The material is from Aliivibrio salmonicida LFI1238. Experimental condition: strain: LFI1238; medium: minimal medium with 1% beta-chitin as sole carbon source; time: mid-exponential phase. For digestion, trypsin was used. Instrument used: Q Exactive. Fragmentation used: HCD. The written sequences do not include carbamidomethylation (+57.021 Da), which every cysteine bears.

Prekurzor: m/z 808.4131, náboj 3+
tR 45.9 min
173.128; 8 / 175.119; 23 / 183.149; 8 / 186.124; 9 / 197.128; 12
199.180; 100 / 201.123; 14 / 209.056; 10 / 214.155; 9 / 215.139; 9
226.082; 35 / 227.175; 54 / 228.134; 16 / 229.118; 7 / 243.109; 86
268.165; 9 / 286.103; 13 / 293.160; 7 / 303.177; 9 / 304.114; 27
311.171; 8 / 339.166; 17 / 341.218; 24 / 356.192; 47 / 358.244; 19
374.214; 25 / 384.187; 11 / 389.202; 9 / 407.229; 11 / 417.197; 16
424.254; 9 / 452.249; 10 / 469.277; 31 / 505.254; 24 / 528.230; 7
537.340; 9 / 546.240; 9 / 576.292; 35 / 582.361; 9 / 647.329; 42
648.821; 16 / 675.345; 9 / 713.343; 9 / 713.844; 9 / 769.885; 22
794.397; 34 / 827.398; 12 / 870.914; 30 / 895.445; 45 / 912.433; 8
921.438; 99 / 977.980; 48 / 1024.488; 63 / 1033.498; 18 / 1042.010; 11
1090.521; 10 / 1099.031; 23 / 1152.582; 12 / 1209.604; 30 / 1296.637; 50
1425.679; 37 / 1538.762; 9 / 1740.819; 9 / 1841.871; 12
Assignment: LLNQITSDIESGKETFAAMAQR
How sure: 0.99
Elemental formula: C103H171N29O36S
Monoisotopic mass: 2422.2162 Da
Mass error: +0.5 ppm
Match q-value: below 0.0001
Protein: Chaperone SurA (surA, B6EL50)
Protein positions: 306-327
Protein's organism: Aliivibrio salmonicida
Precursor neutral mass: 2422.217 Da
Labelled peaks:
173.128; 8 n/a / 175.119; 23 y1 / 183.149; 8 n/a / 186.124; 9 internal GK / 197.128; 12 internal IT-H2O
199.180; 100 a2 / 201.123; 14 internal DI-CO / 209.056; 10 n/a / 214.155; 9 n/a / 215.139; 9 internal IT
226.082; 35 n/a / 227.175; 54 b2 / 228.134; 16 internal LN / 229.118; 7 internal DI / 243.109; 86 internal NQ
268.165; 9 n/a / 286.103; 13 internal TSD-H2O / 293.160; 7 n/a / 303.177; 9 y2 / 304.114; 27 internal TSD
311.171; 8 n/a / 339.166; 17 n/a / 341.218; 24 b3 / 356.192; 47 internal LNQ / 358.244; 19 n/a
374.214; 25 y3 / 384.187; 11 n/a / 389.202; 9 n/a / 407.229; 11 n/a / 417.197; 16 internal ITSD
424.254; 9 n/a / 452.249; 10 b4-NH3 / 469.277; 31 b4 / 505.254; 24 y4 / 528.230; 7 n/a
537.340; 9 n/a / 546.240; 9 n/a / 576.292; 35 y5 / 582.361; 9 b5 / 647.329; 42 y6
648.821; 16 y12 2+ / 675.345; 9 n/a / 713.343; 9 y13 2+ / 713.844; 9 y13 2+ M+1 / 769.885; 22 y14 2+
794.397; 34 y7 / 827.398; 12 y15 2+ / 870.914; 30 y16 2+ / 895.445; 45 y8 / 912.433; 8 y17-H2O 2+
921.438; 99 y17 2+ / 977.980; 48 y18 2+ / 1024.488; 63 y9 / 1033.498; 18 y19-NH3 2+ / 1042.010; 11 y19 2+
1090.521; 10 y20-NH3 2+ / 1099.031; 23 y20 2+ / 1152.582; 12 y10 / 1209.604; 30 y11 / 1296.637; 50 y12
1425.679; 37 y13 / 1538.762; 9 y14 / 1740.819; 9 y16 / 1841.871; 12 y17